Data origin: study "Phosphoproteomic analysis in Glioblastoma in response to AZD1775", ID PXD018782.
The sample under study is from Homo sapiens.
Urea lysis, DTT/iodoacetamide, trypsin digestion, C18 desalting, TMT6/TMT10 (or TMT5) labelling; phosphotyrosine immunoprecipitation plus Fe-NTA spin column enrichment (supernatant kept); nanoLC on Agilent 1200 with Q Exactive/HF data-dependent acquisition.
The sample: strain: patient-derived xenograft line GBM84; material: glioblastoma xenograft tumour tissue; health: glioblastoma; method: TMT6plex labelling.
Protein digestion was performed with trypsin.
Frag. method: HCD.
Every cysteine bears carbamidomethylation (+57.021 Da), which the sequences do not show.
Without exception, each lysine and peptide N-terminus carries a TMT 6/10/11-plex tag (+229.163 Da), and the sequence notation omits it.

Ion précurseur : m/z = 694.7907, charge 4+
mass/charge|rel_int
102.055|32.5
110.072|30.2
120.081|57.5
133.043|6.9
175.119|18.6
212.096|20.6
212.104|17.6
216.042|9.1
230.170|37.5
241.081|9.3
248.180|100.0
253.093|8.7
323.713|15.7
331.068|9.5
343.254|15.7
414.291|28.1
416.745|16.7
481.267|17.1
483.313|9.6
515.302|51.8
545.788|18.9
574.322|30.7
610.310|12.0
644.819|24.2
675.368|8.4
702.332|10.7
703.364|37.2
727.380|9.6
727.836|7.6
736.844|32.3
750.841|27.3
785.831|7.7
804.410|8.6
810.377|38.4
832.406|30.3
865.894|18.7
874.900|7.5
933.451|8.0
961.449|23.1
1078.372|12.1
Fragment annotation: E immonium = 102.055, F immonium = 120.081, C(cam) immonium = 133.043, whole tag = 230.170, y4^2 = 323.713, b1 = 343.254, b2 = 414.291, y6^2 = 416.745, y7^2 = 481.267, y8^2 = 545.788, b3 = 574.322, y9^2 = 610.310, y10-98^2 = 644.819, a4 = 675.368, y11-98^2 = 702.332, b4 = 703.364, y12-98^2 = 785.831, a5 = 804.410, b5 = 832.406, a6 = 933.451, b6 = 961.449
Assignment: IACEEEFS[Phospho]DS[Phospho]EEEGEGGRK 99%
Chemical formula: C102[13C]8H174N26[15N]2O49P2S
Calculated mass: 2775.1389 Da
Intensity explained: 51%
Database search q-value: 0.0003
From protein: Histone deacetylase 1 (HDAC1, Q13547)
Species: Homo sapiens
Observed mass: 2775.134 Da